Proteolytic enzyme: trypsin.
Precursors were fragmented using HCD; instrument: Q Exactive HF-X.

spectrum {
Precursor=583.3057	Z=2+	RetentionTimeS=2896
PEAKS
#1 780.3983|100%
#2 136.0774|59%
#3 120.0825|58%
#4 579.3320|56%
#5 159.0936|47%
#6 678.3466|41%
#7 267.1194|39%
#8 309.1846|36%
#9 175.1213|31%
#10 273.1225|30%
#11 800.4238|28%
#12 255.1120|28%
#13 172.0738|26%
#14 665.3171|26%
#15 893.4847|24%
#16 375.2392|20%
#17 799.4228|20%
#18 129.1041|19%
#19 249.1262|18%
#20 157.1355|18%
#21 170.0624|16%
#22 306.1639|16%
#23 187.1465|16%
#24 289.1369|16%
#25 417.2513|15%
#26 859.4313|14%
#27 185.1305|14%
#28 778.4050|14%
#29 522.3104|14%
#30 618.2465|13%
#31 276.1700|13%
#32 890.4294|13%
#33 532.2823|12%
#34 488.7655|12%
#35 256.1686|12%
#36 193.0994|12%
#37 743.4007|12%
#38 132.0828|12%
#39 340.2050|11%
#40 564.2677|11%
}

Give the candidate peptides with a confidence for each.
* GNTITFDLER | 0.99

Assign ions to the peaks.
{"175.1213": "y1", "417.2513": "y3", "532.2823": "y4", "780.3983": "y6", "893.4847": "y7", "172.0738": "b2", "273.1225": "b3", "488.7655": "y8-H2O^2", "255.1120": "b3-H2O", "120.0825": "Imm-F"}

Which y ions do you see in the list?
y1, y3, y4, y6 and y7.

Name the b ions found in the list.
b2 and b3.